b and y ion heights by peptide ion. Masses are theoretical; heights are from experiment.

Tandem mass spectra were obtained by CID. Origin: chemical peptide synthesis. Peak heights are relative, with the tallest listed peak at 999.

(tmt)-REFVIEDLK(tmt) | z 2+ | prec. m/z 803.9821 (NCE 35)
376.276 130 y1
386.271 70 b1
489.360 999 y2
515.314 30 b2
559.806 90 b7^2
604.387 160 y3
662.382 20 b3
733.429 90 y4
761.451 60 b4
846.513 70 y5
874.535 50 b5
945.582 30 y6
1003.577 150 b6
1092.650 90 y7
1118.604 999 b7
1221.693 90 y8
1231.688 60 b8

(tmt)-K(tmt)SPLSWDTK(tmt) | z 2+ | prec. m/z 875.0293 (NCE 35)
376.276 90 y1
433.234 40 y5^2
477.323 819 y2
579.358 10 b6^2
587.428 300 b1
592.350 70 y3
636.871 170 b7^2
674.460 150 b2
687.395 20 b8^2
771.513 20 b3
778.430 80 y4
865.462 100 y5
884.597 100 b4
971.629 50 b5
978.546 30 y6
1075.599 270 y7
1157.708 40 b6
1162.631 250 y8
1272.735 999 b7
1373.783 40 b8

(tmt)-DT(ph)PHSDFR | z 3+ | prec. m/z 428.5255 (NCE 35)
175.119 10 y1
262.627 10 y4^2
322.187 480 y2
331.156 90 y5^2
345.197 100 b1
379.683 999 y6^2
380.665 130 b4^2
437.214 120 y3
470.190 10 y7^2
481.695 559 b6^2
524.246 140 y4
526.211 240 b2
555.229 10 b7^2

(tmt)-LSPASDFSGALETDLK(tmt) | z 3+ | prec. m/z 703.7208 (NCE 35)
245.184 21 y2^2
302.697 11 y3^2
343.254 106 b1
353.221 21 y4^2
376.276 999 y1
417.742 32 y5^2
430.286 223 b2
474.284 170 y6^2
489.360 819 y2
509.803 21 y7^2
527.339 53 b3
538.313 181 y8^2
581.829 691 y9^2
598.376 149 b4
604.387 563 y3
655.364 96 y10^2
685.408 340 b5
756.393 53 y12^2
791.912 21 y13^2
800.435 170 b6
834.477 330 y5
840.438 53 y14^2
883.954 74 y15^2
947.561 234 y6
1018.598 21 y7
1034.536 96 b8
1075.620 11 y8
1091.557 42 b9
1162.594 308 b10
1275.678 64 b11

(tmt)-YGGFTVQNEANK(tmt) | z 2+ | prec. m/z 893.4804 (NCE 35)
376.276 470 y1
393.234 400 b1
450.255 250 b2
490.319 440 y2
507.276 360 b3
561.356 989 y3
640.346 10 y9^2
654.345 639 b4
690.398 420 y4
697.367 20 y11^2
755.393 829 b5
804.441 809 y5
854.461 849 b6
932.500 909 y6
982.520 609 b7
1031.568 669 y7
1096.562 460 b8
1132.616 799 y8
1225.605 969 b9
1279.684 310 y9
1296.642 410 b10
1336.706 300 y10
1393.727 999 y11
1410.685 519 b11

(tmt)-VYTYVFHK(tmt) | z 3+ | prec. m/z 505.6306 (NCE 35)
257.171 719 y2^2
329.239 30 b1
330.705 440 y3^2
376.276 999 y1
380.239 130 y4^2
461.771 30 y5^2
492.302 30 b2
512.295 30 y6^2
513.335 699 y2
570.308 150 b7^2
593.350 220 b3
660.403 529 y3
756.413 639 b4
759.471 40 y4
855.481 759 b5
1002.550 360 b6

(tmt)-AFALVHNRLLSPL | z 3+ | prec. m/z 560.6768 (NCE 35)
229.155 371 y2
316.187 154 y3
429.271 26 y4
434.766 128 b6^2
448.276 38 b2
475.283 205 y8^2
491.787 26 b7^2
519.313 77 b3
524.817 51 y9^2
542.355 26 y5
569.838 64 b8^2
626.380 269 b9^2
632.397 218 b4
682.922 692 b10^2
698.456 38 y6
726.438 999 b11^2
731.465 269 b5
812.499 179 y7
949.558 102 y8

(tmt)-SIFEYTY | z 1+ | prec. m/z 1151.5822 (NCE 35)
430.286 180 b2
577.355 250 b3
706.397 999 b4
869.461 859 b5
970.508 849 b6